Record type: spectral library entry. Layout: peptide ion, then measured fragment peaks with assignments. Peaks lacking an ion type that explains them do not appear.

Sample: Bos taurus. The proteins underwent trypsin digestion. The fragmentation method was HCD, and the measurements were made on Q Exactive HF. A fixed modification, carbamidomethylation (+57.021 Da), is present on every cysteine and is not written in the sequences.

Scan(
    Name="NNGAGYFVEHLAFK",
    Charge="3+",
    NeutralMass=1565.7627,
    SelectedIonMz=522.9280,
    x=np.array([147.1128,212.0666,229.0931,286.1157,294.1809,365.2163,478.3039,615.3516,744.4045,843.4622,990.5375]),
    intensity=np.array([999,379,552,329,383,324,392,437,727,593,781]),
    assignment=["y1","b2-NH3","b2","b3","y2","y3","y4","y5","y6","y7","y8"]
)
Probability correct: 0.99

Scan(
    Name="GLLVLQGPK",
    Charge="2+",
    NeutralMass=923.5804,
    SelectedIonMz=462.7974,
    x=np.array([143.1185,147.1130,171.1129,244.1646,284.1976,542.3292,641.3951,754.4794]),
    intensity=np.array([999,242,360,261,268,407,574,492]),
    assignment=["a2","y1","b2","y2","b3","y5","y6","y7"]
)
Probability correct: 0.99

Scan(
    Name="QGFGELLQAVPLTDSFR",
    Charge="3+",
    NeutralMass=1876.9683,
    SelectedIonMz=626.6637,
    x=np.array([143.1180,171.1122,175.1189,199.1801,227.1749,242.1504,391.1572,409.2139,614.2953,615.2751,632.2956,738.3719,745.3880,835.4312,873.4445,927.4510,944.4791]),
    intensity=np.array([300,135,103,314,85,73,63,325,75,114,176,114,121,999,85,62,77]),
    assignment=["AV-CO internal","AV internal","y1","LL-CO internal","LL internal","LQ internal","GFGE internal","y3","b6-H2O","b6-NH3","b6","y6","b7","y7","b8","b9-NH3","b9"]
)
Probability correct: 0.99